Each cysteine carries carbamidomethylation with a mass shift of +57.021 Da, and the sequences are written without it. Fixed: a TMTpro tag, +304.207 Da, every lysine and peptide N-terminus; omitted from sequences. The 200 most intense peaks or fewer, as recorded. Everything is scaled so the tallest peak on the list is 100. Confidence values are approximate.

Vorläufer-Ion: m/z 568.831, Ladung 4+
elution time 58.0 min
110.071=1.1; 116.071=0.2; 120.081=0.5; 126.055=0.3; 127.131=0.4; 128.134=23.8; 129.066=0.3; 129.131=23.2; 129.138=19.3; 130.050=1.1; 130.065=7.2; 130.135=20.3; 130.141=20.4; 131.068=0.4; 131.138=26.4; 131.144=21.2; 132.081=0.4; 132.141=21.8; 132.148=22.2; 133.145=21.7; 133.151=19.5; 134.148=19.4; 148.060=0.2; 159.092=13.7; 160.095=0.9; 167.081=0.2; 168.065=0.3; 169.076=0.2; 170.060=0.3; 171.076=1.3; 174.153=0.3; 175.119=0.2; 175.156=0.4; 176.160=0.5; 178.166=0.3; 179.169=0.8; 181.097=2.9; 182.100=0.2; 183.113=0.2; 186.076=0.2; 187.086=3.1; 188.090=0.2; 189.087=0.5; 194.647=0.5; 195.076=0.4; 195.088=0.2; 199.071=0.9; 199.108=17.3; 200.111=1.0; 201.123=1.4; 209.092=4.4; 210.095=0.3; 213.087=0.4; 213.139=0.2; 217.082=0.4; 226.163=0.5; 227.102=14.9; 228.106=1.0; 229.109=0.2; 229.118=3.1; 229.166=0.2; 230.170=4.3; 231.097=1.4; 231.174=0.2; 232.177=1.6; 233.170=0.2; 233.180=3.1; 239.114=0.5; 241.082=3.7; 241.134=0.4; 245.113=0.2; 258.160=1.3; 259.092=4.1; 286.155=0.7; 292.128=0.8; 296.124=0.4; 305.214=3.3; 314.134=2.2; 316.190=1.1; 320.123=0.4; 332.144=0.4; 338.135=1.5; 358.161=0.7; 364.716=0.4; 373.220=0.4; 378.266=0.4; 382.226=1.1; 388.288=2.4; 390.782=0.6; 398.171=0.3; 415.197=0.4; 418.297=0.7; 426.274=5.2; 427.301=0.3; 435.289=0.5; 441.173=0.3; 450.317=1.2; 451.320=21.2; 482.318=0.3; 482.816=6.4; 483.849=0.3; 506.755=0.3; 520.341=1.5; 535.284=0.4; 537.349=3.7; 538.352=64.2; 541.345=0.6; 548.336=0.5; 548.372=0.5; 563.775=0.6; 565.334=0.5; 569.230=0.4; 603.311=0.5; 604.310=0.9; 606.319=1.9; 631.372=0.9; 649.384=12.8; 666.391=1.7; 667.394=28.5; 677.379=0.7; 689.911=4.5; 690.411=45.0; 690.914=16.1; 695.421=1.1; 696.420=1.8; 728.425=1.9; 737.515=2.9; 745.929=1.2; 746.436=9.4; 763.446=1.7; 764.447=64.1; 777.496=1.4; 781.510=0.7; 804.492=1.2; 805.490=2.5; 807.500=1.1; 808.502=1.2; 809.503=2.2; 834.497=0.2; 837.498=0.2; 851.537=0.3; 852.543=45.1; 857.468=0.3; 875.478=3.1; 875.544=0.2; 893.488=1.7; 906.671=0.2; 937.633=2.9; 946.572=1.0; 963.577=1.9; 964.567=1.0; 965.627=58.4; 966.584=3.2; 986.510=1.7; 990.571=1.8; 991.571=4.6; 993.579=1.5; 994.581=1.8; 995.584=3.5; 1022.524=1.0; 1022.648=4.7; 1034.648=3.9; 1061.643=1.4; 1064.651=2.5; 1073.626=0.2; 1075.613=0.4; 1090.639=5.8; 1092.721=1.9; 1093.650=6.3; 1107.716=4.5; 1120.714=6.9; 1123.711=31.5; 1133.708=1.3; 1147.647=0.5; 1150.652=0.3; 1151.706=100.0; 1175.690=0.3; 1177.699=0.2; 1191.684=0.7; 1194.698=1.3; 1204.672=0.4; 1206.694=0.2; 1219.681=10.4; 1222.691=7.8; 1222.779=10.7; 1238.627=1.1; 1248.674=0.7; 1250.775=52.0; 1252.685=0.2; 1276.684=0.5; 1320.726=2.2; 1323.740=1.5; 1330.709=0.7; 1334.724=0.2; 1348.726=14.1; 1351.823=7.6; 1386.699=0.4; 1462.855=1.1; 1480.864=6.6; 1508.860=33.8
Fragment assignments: {"127.131": "tag reporter", "128.134": "tag reporter", "129.131": "tag reporter", "129.138": "tag reporter", "130.135": "tag reporter", "130.141": "tag reporter", "131.138": "tag reporter", "131.144": "tag reporter", "132.141": "tag reporter", "132.148": "tag reporter", "133.145": "tag reporter", "133.151": "tag reporter", "134.148": "tag reporter", "159.092": "Imm-W", "160.095": "Imm-W 13C", "189.087": "internal ES-CO", "199.071": "internal ES-H2O", "199.108": "internal EP-CO", "200.111": "internal EP-CO 13C", "201.123": "internal DI-CO", "209.092": "internal EP-H2O", "210.095": "internal EP-H2O 13C", "217.082": "internal ES", "226.163": "y1++", "227.102": "internal EP", "228.106": "internal EP 13C", "229.109": "internal EP 13C2", "229.118": "internal DI", "231.097": "internal EE-CO", "241.082": "internal EE-H2O", "258.160": "internal WV-CO", "259.092": "internal EE", "286.155": "internal WV", "296.124": "internal PES-H2O", "305.214": "intact tag", "314.134": "internal PES", "358.161": "internal VEE", "415.197": "internal DIW", "451.320": "y1", "520.341": "y2-H2O", "538.352": "y2", "649.384": "y3-H2O", "667.394": "y3", "690.411": "b6++", "690.914": "b6++ 13C", "737.515": "b1", "745.929": "b7-H2O++", "746.436": "y4-H2O", "764.447": "y4", "852.543": "b2", "875.478": "y5-H2O", "893.488": "y5", "937.633": "a3", "965.627": "b3", "1022.524": "y6", "1123.711": "a4", "1151.706": "b4", "1222.779": "a5", "1250.775": "b5", "1480.864": "a7", "1508.860": "b7"}
ID: KDIWVEEPESK
Match probability: 0.99
Modifications: only the fixed ones
Chemical formula: C85[13C]21H169N17[15N]6O30
Share of listed intensity explained: 82%
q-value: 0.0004
Species: Rattus norvegicus
Precursor neutral mass: 2271.295 Da
Order not shown by the fragments: none

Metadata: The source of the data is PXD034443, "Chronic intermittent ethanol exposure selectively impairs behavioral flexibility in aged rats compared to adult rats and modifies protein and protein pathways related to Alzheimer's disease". The biological material was derived from Rattus norvegicus. Sample details: material: hippocampus; time: aged (70 weeks old at start); tmt mix: ethanol gavage and water gavage rats; fraction: 2. The proteins were cleaved with trypsin. Spectra were acquired on Q Exactive HF.